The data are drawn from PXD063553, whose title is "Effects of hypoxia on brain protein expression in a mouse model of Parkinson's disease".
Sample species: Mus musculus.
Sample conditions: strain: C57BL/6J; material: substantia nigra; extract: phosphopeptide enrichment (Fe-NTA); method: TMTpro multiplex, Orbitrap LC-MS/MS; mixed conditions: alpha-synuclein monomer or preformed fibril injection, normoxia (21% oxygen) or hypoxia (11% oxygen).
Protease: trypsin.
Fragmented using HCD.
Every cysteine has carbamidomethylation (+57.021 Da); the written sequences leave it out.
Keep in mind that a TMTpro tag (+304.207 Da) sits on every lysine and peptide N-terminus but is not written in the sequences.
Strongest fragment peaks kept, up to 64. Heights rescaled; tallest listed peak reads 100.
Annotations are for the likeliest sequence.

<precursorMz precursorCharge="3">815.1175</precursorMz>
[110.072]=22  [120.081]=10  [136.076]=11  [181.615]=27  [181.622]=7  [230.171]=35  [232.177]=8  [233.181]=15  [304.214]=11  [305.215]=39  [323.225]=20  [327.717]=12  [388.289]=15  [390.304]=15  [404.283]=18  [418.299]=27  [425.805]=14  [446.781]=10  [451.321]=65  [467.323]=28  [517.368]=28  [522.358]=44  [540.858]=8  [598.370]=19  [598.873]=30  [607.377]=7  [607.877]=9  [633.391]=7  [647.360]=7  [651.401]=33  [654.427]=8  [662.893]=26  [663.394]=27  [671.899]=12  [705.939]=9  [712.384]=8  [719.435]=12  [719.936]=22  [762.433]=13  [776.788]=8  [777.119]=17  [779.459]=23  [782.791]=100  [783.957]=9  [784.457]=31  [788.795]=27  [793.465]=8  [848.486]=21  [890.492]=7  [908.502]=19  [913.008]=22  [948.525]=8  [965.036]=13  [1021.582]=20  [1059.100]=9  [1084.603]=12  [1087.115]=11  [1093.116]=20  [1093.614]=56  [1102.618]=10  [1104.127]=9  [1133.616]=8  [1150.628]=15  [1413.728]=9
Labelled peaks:
120.081	F immonium
305.215	whole tag
390.304	a1
418.299	b1
425.805	b2 2+
451.321	y1
467.323	b3-H3PO4 2+
522.358	y2
540.858	b4-H3PO4 2+
598.370	b5-H3PO4 2+
633.391	y3-H2O
647.360	b5 2+
651.401	y3
662.893	b6-H3PO4 2+
663.394	b6-H3PO4 2+ isotope
719.435	b7-H3PO4 2+
762.433	y4-NH3
779.459	y4
783.957	b8-H3PO4 2+
890.492	y5-H2O
908.502	y5
1021.582	y6
1150.628	y7
Peptide matches:
1. IKT(ph)FDELEQEAK (confidence 99%)
Molecular formula: C88[13C]21H179N18[15N]6O35P; Calculated monoisotopic mass: 2442.3229 Da; Error: +3.2 ppm; Explained intensity: 40%; Backbone bonds with an ion: 9 of 11; Organism: Mus musculus; Neutral mass: 2442.331 Da